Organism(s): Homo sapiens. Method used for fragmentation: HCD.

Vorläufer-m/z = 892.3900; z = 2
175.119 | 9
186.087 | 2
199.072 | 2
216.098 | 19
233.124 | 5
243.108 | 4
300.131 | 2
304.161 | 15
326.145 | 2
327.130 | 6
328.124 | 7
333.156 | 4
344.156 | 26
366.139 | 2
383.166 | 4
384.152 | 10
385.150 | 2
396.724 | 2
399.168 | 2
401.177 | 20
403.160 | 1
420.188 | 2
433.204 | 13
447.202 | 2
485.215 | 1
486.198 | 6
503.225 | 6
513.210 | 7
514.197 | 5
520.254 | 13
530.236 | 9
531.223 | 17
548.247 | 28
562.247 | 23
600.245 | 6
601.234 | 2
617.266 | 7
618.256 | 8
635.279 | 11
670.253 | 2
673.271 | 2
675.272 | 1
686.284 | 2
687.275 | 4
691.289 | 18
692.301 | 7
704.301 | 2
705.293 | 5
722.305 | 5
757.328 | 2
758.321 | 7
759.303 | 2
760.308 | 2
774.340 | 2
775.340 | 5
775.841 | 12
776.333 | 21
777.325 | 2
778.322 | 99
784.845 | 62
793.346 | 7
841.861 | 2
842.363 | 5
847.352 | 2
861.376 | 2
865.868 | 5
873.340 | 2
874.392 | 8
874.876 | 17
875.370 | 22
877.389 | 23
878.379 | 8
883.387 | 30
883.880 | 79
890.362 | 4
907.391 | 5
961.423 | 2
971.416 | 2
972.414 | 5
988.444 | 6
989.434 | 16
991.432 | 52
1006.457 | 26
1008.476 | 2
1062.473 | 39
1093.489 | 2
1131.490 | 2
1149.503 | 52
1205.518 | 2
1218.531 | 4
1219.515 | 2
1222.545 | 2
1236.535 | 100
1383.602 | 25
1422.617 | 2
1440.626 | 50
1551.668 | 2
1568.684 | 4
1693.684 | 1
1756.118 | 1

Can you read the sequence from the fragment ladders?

Precursor m/z = 892.3900, charge = 2+, neutral mass = 1782.765 Da.

Reading from the C-terminal end, the y series starts at water plus a proton (19.018):
y1 175.119: +156.101 = R
y2 304.161: +129.042 = E
y3 433.204: +129.043 = E
y4 562.247: +129.043 = E
y5 691.289: +129.042 = E
y6 778.322: +87.033 = S
y7 877.389: +99.067 = V
y8 991.432: +114.043 = N
y9 1062.473: +71.041 = A
y10 1149.503: +87.030 = S
y11 1236.535: +87.032 = S
y12 1383.602: +147.067 = F
y13 1440.626: +57.024 = G
y14 1568.684: +128.058 = Q
Gap from the last y ion to MH+: 215.09 = a gap, perhaps N + T, or Q + S

The b ions, taken from the N-terminus, build up from a proton (1.007):
b2 216.098: +215.091 = a gap, perhaps N + T, or Q + S
b3 344.156: +128.058 = Q
b4 401.177: +57.021 = G
b5 548.247: +147.070 = F
b6 635.279: +87.032 = S
b7 722.305: +87.026 = S
b8 793.346: +71.041 = A
b9 907.391: +114.045 = N
b10 1006.457: +99.066 = V
b11 1093.489: +87.032 = S

Sequence with mass gaps: <gap 215.091>QGFSSANVSEEEER.

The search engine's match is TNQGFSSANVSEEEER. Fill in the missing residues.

- TN: calculated 215.091, observed 215.091
Peptide mass: 1782.766 Da (calculated).

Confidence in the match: 99%
What each peak is:
1236.535  y11
778.322  y6
883.880  prec-NH3²⁺
784.845  y14²⁺
991.432  y8
1149.503  y10
1440.626  y13
1062.473  y9
883.387  prec-H2O²⁺
548.247  b5
1006.457  b10
344.156  b3
1383.602  y12
562.247  y4
877.389  y7
401.177  b4
216.098  b2
691.289  y5
531.223  b5-NH3
989.434  b10-NH3
304.161  y2
520.254  a5
433.204  y3
775.841  y14-H2O²⁺
635.279  b6
384.152  b4-NH3
175.119  y1
530.236  b5-H2O
618.256  b6-NH3
692.301  y12²⁺
617.266  b6-H2O
793.346  b8
327.130  b3-NH3
988.444  b10-H2O
722.305  b7
775.340  b8-H2O
907.391  b9
243.108  internal NQ
1568.684  y14
1218.531  y11-H2O
890.362  b9-NH3
383.166  b4-H2O
333.156  internal QGF
1219.515  y11-NH3
1551.668  y14-NH3
1422.617  y13-H2O
760.308  y6-H2O
326.145  b3-H2O
841.861  y15²⁺
704.301  b7-H2O
199.072  b2-NH3
420.188  internal QGFS
447.202  internal NQGF
186.087  internal QG
300.131  internal NQG
1093.489  b11
1131.490  y10-H2O
1205.518  b12-NH3